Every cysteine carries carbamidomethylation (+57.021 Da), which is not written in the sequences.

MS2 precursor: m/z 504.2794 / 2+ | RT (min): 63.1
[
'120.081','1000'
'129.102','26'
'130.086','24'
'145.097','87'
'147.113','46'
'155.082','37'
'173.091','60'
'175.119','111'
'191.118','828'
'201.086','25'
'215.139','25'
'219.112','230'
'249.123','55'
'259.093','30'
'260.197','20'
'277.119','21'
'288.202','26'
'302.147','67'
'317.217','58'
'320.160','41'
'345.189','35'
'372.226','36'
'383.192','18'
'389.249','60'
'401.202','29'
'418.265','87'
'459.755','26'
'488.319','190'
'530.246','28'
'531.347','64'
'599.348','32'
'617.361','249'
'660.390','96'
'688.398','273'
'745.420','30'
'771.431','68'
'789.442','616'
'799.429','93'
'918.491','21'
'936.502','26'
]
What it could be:
- AFTAEVTLR (99%)
Chemical formula: C45H74N12O14
Precursor mass error: -0.5 ppm
Share of listed intensity explained: 85%
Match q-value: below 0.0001
From protein: Large ribosomal subunit protein uL15 (rplO, Q1LI56)
Residues: 72-80
Precursor neutral mass: 1006.544 Da
Residues whose order the peaks leave open: A1-F2
Annotation:
[
'120.081','1000' immonium F
'129.102','26' none
'130.086','24' none
'145.097','87' int(TA-CO)
'147.113','46' none
'155.082','37' int(TA-H2O)
'173.091','60' int(TA)
'175.119','111' y1
'191.118','828' a2
'201.086','25' int(AE)
'215.139','25' int(TL)
'219.112','230' b2
'249.123','55' int(FT)
'259.093','30' none
'260.197','20' none
'277.119','21' none
'288.202','26' y2
'302.147','67' b3-H2O
'317.217','58' none
'320.160','41' b3
'345.189','35' none
'372.226','36' y3-NH3
'383.192','18' none
'389.249','60' y3
'401.202','29' int(TAEV)
'418.265','87' none
'459.755','26' y8-H2O++
'488.319','190' y4
'530.246','28' none
'531.347','64' none
'599.348','32' y5-H2O
'617.361','249' y5
'660.390','96' none
'688.398','273' y6
'745.420','30' none
'771.431','68' y7-H2O
'789.442','616' y7
'799.429','93' none
'918.491','21' none
'936.502','26' none
]
Another precursor seems to contribute: AFEEITGIK, charge 2, m/z 504.27; its peaks: y1 (147.113); y2 (260.197); y3 (317.217); y4 (418.265); y5 (531.347); y6 (660.390); y8 (936.502)

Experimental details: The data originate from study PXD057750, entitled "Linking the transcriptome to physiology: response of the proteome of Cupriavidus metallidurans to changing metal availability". Organism(s): Cupriavidus metallidurans CH34. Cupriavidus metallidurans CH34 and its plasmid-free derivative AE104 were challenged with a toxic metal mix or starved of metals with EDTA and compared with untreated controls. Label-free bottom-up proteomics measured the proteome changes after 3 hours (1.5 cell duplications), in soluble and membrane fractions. Recorded for this sample: medium: Tris-buffered mineral salt medium with sodium gluconate. Peptides were generated by digestion with trypsin. Instrument: Orbitrap Exploris 480, HCD.